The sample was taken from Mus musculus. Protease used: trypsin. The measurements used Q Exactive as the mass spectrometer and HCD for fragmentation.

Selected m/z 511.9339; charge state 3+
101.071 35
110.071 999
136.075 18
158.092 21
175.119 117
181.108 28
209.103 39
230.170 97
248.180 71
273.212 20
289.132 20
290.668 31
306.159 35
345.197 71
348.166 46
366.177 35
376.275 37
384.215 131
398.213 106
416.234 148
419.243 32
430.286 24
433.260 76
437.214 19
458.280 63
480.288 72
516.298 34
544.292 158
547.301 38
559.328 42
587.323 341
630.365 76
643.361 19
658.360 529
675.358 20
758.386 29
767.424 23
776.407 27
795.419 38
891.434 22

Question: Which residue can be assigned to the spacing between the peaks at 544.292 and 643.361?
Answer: A gap of 99.069 fits valine (V), residue mass 99.068.

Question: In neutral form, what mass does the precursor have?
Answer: In daltons, 1532.780, from (m/z − 1.00728) × 3.

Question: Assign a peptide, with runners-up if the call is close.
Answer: (+229.16)-ADQVDTQQLMR
ID confidence: confident

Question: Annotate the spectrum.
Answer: 544.292 (b3), 416.234 (b2), 175.119 (y1), 230.170 (tag ion), 547.301 (y4), 101.071 (imm. Q), 306.159 (y2), 516.298 (a3), 419.243 (y3), 758.386 (b5), 776.407 (y6), 891.434 (y7), 158.092 (y1-NH3), 289.132 (y2-NH3), 273.212 (a1), 675.358 (y5), 643.361 (b4), 437.214 (y7-H2O 2+)

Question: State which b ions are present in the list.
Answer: b2, b3, b4 and b5.

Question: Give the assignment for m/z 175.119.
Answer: You are looking at y1 at m/z 175.119, which corresponds to the last residue (R), charge 1+.

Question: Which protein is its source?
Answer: EH domain-containing protein 4 (Ehd4, Q9EQP2), residues 224 to 234.